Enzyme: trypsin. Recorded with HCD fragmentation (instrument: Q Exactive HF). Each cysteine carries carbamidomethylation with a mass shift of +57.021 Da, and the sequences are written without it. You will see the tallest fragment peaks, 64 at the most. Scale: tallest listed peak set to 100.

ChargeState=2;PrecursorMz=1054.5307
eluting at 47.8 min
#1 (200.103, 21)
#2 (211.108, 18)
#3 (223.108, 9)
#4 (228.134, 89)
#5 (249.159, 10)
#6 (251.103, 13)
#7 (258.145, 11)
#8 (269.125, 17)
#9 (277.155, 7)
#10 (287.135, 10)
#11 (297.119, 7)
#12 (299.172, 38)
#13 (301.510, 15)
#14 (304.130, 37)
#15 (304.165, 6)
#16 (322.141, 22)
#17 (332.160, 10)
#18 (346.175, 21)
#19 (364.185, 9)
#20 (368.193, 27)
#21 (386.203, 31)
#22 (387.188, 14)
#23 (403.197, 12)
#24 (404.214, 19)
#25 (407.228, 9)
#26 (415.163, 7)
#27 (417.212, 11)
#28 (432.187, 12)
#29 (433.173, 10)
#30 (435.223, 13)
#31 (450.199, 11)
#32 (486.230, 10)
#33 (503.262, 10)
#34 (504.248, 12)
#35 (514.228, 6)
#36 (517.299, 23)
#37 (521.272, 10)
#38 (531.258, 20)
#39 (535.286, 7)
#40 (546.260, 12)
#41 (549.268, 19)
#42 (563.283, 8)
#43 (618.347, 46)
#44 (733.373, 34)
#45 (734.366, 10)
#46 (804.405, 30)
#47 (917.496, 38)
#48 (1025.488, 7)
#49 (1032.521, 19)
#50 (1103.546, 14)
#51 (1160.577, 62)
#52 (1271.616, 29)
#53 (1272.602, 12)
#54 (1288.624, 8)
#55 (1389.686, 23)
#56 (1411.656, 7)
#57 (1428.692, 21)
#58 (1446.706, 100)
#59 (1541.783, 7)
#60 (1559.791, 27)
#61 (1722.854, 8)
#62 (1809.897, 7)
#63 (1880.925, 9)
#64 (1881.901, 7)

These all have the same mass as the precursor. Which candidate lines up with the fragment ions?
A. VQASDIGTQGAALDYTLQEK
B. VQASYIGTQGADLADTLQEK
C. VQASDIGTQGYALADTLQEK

It is B, VQASYIGTQGADLADTLQEK. A count of matched b and y ions gives 10 for A, 18 for B and 12 for C.

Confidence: firm, 99%
Peaks accounted for: 200.103 -> int(QA), 211.108 -> b2-NH3, 223.108 -> int(SY-CO), 228.134 -> b2, 249.159 -> int(YI-CO), 251.103 -> int(SY), 258.145 -> y2-H2O, 269.125 -> int(QAS-H2O), 277.155 -> int(YI), 287.135 -> int(QAS), 299.172 -> b3, 304.130 -> int(ASY-H2O), 322.141 -> int(ASY), 346.175 -> int(SYI-H2O), 364.185 -> int(SYI), 368.193 -> b4-H2O, 386.203 -> b4, 387.188 -> y3-NH3, 404.214 -> y3, 435.223 -> int(ASYI), 450.199 -> int(QASY), 517.299 -> y4, 521.272 -> a5, 531.258 -> b5-H2O, 549.268 -> b5, 618.347 -> y5, 733.373 -> y6, 804.405 -> y7, 917.496 -> y8, 1032.521 -> y9, 1160.577 -> y11, 1271.616 -> y12-NH3, 1389.686 -> y13, 1428.692 -> y14-H2O, 1446.706 -> y14, 1541.783 -> y15-H2O, 1559.791 -> y15, 1722.854 -> y16, 1809.897 -> y17, 1880.925 -> y18